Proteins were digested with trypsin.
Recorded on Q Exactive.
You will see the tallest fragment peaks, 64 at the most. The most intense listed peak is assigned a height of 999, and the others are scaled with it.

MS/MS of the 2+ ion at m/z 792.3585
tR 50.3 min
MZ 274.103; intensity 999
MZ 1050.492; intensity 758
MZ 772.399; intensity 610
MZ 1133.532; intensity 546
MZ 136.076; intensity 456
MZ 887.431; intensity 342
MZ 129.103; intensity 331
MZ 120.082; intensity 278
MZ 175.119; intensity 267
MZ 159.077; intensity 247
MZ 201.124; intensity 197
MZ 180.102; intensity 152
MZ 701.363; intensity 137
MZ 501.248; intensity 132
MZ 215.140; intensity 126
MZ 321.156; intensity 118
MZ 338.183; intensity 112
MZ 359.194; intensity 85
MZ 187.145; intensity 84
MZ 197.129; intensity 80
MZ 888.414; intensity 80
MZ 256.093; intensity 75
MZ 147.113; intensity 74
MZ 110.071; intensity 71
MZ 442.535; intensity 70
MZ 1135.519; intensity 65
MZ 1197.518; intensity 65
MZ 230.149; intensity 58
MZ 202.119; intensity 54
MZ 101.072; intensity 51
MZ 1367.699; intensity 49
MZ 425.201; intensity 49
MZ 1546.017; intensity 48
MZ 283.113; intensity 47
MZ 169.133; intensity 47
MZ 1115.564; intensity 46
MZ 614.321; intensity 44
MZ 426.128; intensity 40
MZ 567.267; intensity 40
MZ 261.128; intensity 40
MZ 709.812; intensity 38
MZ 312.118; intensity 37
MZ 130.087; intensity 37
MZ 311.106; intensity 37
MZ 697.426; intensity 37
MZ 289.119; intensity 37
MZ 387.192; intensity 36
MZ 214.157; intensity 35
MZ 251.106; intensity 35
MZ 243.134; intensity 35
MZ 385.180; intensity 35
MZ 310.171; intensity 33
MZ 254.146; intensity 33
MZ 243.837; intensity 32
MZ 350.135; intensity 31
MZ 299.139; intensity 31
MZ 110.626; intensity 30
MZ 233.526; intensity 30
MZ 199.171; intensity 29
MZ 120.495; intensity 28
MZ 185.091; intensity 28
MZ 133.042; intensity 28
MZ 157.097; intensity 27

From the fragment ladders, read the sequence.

With a charge of 2+, the precursor at m/z 792.3585 amounts to 1582.702 Da as a neutral molecule.

Stepping through the y ions from the C-terminus, beginning from water plus a proton (19.018):
y1 175.119: +156.101 = R
y2 338.183: +163.064 = Y
y3 501.248: +163.065 = Y
y5 701.363: +200.115 = tentatively L/I + S, or T + V, order unknown
y6 772.399: +71.036 = A
y7 887.431: +115.032 = D
y8 1050.492: +163.061 = Y
y9 1197.518: +147.026 = M(+15.99)
Gap from the last y ion to MH+: 386.19 = a stretch that the mass alone does not identify

The b ions, taken from the N-terminus, build up from a proton (1.007):
b2 159.077: +158.070 = tentatively A + S, or G + T, order unknown
b3 274.103: +115.026 = D
b4 387.192: +113.089 = L/I

Combined: [158.070]DLM[+15.9949]YDA[200.115]YYR. These steps give only the mass of each gap. Mass does not tell L from I, so L stands for either.

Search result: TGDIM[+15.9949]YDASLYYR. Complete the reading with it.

158.070 Da is TG, whose residues add up to 158.069.
200.115 Da is SL, whose residues add up to 200.116.
The peptide's calculated mass is 1582.697 Da.

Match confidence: very strong, 99%
Labelled peaks: [(136.076, "imm Y"), (159.077, "b2"), (175.119, "y1"), (201.124, "int SL"), (256.093, "b3-H2O"), (261.128, "int IM[+15.9949]"), (274.103, "b3"), (283.113, "int M[+15.9949]Y-CO"), (311.106, "int M[+15.9949]Y"), (321.156, "y2-NH3"), (338.183, "y2"), (350.135, "int YDA"), (359.194, "a4"), (387.192, "b4"), (501.248, "y3"), (701.363, "y5"), (772.399, "y6"), (887.431, "y7"), (1050.492, "y8"), (1133.532, "y9-CH4SO"), (1197.518, "y9")]